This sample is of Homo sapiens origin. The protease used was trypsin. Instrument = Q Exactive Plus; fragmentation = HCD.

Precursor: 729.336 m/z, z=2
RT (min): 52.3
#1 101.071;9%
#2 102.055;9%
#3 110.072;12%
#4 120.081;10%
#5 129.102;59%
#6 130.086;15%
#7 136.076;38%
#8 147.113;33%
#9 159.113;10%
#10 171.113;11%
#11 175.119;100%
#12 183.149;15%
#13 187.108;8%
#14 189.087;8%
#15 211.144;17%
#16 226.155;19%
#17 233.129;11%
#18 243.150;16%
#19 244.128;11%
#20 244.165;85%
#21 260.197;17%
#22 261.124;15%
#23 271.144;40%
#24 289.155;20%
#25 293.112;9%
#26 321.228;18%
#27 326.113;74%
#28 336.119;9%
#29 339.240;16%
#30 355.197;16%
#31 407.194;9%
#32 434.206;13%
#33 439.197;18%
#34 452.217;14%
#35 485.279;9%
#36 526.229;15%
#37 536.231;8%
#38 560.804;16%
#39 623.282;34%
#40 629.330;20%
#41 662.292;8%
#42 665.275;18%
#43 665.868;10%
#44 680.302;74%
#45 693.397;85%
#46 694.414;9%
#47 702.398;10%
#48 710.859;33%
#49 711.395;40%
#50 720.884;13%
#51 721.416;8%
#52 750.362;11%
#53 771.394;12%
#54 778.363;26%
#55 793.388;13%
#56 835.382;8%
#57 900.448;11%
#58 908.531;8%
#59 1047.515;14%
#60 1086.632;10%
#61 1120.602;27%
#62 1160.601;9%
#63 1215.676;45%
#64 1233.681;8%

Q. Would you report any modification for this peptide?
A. Yes (trioxidation on C11).

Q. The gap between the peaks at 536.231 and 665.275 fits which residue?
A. Between the peaks lies a gap of 129.044, matching glutamate (E), for which the residue mass is 129.043.

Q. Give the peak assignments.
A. 102.06 is E immonium; 136.08 is Y immonium; 175.12 is y1+; 244.13 is b2+; 326.11 is y2+; 355.20 is internal IGPS; 407.19 is b3+; 439.20 is y3+; 526.23 is y4+; 536.23 is b4+; 623.28 is y5+; 662.29 is y6-H2O+; 665.28 is b5+; 680.30 is y6+; 750.36 is a6+; 778.36 is b6+; 793.39 is y7+; 835.38 is b7+

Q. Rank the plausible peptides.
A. KDYEEIGPSIC(+47.98)R - 90%

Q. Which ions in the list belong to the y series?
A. y1, y2, y3, y4, y5, y6 and y7.